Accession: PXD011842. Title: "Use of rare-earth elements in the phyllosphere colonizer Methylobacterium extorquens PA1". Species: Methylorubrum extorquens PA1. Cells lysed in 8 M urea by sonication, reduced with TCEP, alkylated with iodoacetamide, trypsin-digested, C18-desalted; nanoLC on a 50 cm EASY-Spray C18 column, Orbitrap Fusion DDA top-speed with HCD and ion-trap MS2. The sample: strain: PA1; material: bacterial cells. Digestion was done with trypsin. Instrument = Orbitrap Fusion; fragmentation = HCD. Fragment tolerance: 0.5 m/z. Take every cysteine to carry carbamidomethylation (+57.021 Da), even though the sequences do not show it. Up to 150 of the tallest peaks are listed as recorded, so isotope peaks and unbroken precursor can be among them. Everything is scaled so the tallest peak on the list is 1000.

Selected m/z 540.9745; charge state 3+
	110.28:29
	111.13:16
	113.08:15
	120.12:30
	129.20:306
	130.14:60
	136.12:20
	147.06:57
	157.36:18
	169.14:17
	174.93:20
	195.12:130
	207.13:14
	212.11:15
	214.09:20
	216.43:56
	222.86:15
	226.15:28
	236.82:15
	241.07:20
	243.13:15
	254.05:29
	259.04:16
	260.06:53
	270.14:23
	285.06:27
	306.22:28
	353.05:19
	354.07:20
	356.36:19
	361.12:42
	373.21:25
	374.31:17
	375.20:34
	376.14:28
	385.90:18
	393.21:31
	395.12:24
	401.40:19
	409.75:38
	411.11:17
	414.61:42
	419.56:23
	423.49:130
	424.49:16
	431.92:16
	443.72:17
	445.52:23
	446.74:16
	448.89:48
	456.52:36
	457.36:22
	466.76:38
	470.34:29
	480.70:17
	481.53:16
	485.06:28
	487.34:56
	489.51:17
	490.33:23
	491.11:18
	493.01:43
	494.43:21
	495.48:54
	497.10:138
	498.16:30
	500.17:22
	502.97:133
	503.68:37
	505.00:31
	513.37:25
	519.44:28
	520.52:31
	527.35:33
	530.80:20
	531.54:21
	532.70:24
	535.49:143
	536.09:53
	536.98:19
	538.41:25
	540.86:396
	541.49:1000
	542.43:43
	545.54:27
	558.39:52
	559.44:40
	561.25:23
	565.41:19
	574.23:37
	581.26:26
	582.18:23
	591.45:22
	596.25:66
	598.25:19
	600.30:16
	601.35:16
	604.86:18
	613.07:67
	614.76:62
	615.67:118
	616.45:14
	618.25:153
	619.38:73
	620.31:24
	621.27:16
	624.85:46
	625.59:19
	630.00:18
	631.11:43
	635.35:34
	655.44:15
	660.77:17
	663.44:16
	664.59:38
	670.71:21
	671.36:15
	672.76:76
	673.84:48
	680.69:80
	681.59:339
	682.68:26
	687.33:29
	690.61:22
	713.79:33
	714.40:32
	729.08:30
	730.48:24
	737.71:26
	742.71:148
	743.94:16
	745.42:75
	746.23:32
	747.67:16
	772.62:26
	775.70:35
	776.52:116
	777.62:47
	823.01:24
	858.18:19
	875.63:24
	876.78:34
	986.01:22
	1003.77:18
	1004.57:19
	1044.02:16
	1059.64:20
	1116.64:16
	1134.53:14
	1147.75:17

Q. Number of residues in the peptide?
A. It contains 15 residues.

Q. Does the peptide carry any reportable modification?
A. No modifications to list.

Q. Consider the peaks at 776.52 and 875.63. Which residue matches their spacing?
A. It works out to 99.11, which fits valine (V) (residue mass 99.07).

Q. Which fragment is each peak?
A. y1 (147.06); y2 (260.06); y3 (361.12); y7 (776.52); y8 (875.63); y11^2+ (614.76); y13^2+ (713.79); y14^2+ (742.71); y14^3+ (495.48); b2 (195.12); b4 (393.21); b5 (490.33); b6 (618.25); b8^2+ (423.49); b9^2+ (466.76); b11^2+ (574.23); b12^2+ (631.11); b13^2+ (681.59); y1-H2O (129.20); b4-H2O (375.20); b14-H2O^2+ (729.08); b6 isotope (619.38); y7 isotope (777.62)

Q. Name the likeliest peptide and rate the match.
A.
  HGPTPQKVSQSITIK [firm, 99%]

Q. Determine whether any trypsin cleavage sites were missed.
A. 1, located after K7.

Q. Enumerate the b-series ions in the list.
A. b2, b4, b5, b6, b8, b9, b11, b12 and b13.

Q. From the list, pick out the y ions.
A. y1, y2, y3, y7, y8, y11, y13 and y14.

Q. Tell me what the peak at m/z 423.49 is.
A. m/z 423.49 is labelled b8^2+, which refers to the first 8 residues (HGPTPQKV), charge 2+.